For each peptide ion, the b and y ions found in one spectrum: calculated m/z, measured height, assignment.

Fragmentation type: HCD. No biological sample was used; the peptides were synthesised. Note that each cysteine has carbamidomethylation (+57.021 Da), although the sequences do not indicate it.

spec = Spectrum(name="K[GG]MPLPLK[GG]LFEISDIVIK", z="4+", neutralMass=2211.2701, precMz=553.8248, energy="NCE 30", ions=[
    (147.113,7,"y1"),
    (236.123,5,"b3++"),
    (260.197,9,"y2"),
    (341.191,2,"b5++"),
    (359.265,8,"y3"),
    (374.186,40,"b2"),
    (394.250,4,"y7++"),
    (471.238,22,"b3"),
    (472.349,9,"y4"),
    (532.305,3,"y9++"),
    (575.344,2,"b8++"),
    (584.322,28,"b4"),
    (587.376,9,"y5"),
    (674.408,49,"y6"),
    (709.916,14,"y11++"),
    (766.458,8,"y12++"),
    (787.492,19,"y7"),
    (794.459,2,"b6"),
    (814.985,100,"y13++"),
    (916.535,12,"y8"),
    (920.053,3,"y15++"),
    (1063.603,15,"y9"),
    (1176.688,9,"y10")
])

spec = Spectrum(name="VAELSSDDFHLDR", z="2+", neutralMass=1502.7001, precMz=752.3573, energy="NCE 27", ions=[
    (171.113,36,"b2"),
    (175.119,10,"y1"),
    (290.146,8,"y2"),
    (300.155,56,"b3"),
    (403.230,12,"y3"),
    (413.239,10,"b4"),
    (500.271,2,"b5"),
    (502.725,4,"y8++"),
    (540.289,16,"y4"),
    (546.241,13,"y9++"),
    (602.783,23,"y10++"),
    (667.305,34,"y11++"),
    (687.357,15,"y5"),
    (702.823,26,"y12++"),
    (802.384,14,"y6"),
    (817.357,3,"b8"),
    (917.411,14,"y7"),
    (964.426,2,"b9"),
    (1004.443,43,"y8"),
    (1091.475,100,"y9"),
    (1101.485,7,"b10"),
    (1204.559,31,"y10"),
    (1214.569,4,"b11"),
    (1329.596,4,"b12"),
    (1333.602,18,"y11"),
    (1404.639,2,"y12")
])

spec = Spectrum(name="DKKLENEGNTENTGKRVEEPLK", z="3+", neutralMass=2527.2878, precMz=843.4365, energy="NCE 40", ions=[
    (147.113,100,"y1"),
    (244.129,45,"b2"),
    (260.197,45,"y2"),
    (357.250,92,"y3"),
    (372.224,30,"b3"),
    (485.308,36,"b4"),
    (614.351,11,"b5"),
    (635.859,6,"y11++"),
    (700.381,5,"y12++"),
    (714.403,4,"y6"),
    (750.904,5,"y13++"),
    (836.437,9,"y15++"),
    (870.504,13,"y7"),
    (900.958,7,"y16++"),
    (914.458,18,"b8"),
    (957.979,6,"y17++"),
    (1022.009,4,"b18++"),
    (1022.501,11,"y18++"),
    (1055.621,14,"y9"),
    (1079.043,7,"y19++"),
    (1156.668,13,"y10"),
    (1270.711,14,"y11"),
    (1399.754,4,"y12")
])

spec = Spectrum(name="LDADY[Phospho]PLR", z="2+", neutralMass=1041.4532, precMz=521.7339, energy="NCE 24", ions=[
    (175.119,6,"y1"),
    (229.118,66,"b2"),
    (300.155,13,"b3"),
    (372.160,4,"y5++"),
    (385.256,27,"y3"),
    (407.678,79,"y6++"),
    (415.182,9,"b4"),
    (465.192,16,"y7++"),
    (628.285,32,"y4"),
    (658.212,5,"b5"),
    (743.312,46,"y5"),
    (814.349,100,"y6"),
    (929.376,70,"y7")
])

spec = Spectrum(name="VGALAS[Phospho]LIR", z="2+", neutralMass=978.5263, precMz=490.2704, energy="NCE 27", ions=[
    (157.097,61,"b2"),
    (175.119,19,"y1"),
    (228.134,83,"b3"),
    (288.203,12,"y2"),
    (320.165,3,"y5++"),
    (341.218,13,"b4"),
    (376.707,29,"y6++"),
    (401.287,10,"y3"),
    (412.225,17,"y7++"),
    (440.736,8,"y8++"),
    (568.285,31,"y4"),
    (639.323,53,"y5"),
    (752.407,43,"y6"),
    (823.444,30,"y7"),
    (880.465,100,"y8")
])

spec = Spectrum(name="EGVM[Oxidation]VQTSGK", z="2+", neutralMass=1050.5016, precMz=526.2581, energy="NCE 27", ions=[
    (147.113,10,"y1"),
    (187.071,18,"b2"),
    (204.134,22,"y2"),
    (286.140,10,"b3"),
    (291.166,31,"y3"),
    (383.692,43,"y7++"),
    (392.214,66,"y4"),
    (433.175,5,"b4"),
    (433.226,30,"y8++"),
    (461.737,7,"y9++"),
    (520.273,90,"y5"),
    (619.341,100,"y6"),
    (660.302,2,"b6"),
    (766.376,65,"y7"),
    (865.445,5,"y8"),
    (922.466,3,"y9")
])